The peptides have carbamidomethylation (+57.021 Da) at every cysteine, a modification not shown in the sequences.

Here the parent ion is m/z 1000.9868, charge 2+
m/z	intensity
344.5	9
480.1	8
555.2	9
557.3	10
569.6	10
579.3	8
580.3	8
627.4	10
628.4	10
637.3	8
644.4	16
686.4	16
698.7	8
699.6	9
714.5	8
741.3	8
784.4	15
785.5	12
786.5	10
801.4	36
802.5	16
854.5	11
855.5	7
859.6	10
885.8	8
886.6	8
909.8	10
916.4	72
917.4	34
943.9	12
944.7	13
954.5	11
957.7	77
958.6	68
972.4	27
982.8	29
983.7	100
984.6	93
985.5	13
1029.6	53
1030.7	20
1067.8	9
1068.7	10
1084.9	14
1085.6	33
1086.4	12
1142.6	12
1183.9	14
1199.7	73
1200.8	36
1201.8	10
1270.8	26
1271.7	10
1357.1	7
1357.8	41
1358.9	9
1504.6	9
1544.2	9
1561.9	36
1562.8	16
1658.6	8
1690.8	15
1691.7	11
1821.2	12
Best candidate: NPVEGFSAGLIDDNDLYR(+6)
Chance of being right: 0.99
Modifications: a heavy SILAC label on R18; Monoisotopic mass: 1999.9583 Da; Precursor mass error: +0.4 ppm; Cleavages seen: 12 of 17; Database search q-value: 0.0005; Taxon: Mus musculus; Measured neutral mass: 1999.959 Da; Stretches of unproven order: N1-V3, N14-L16, Y17-R18
Peaks accounted for:
m/z 344.5: y2
m/z 480.1: b5-NH3
m/z 555.2: y4-NH3
m/z 627.4: b6-NH3
m/z 644.4: b6
m/z 686.4: y5
m/z 714.5: b7-NH3
m/z 784.4: b8-H2O or y6-NH3
m/z 801.4: y6
m/z 859.6: b9
m/z 916.4: y7
m/z 917.4: y7 isotope
m/z 954.5: b10-H2O
m/z 972.4: b10
m/z 1029.6: y8
m/z 1030.7: y8 isotope
m/z 1067.8: b11-H2O
m/z 1068.7: b11-NH3
m/z 1085.6: b11
m/z 1142.6: y9
m/z 1199.7: y10
m/z 1270.8: y11
m/z 1271.7: y11 isotope
m/z 1357.8: y12
m/z 1358.9: y12 isotope
m/z 1504.6: y13
m/z 1561.9: y14
m/z 1562.8: y14 isotope
m/z 1690.8: y15
m/z 1691.7: y15 isotope

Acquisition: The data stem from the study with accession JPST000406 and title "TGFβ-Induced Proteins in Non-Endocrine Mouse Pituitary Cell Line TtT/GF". Species sampled: Mus musculus. The proteins underwent trypsin digestion. Acquired on LTQ Orbitrap. The fragment scans are low resolution (about ±0.5 m/z).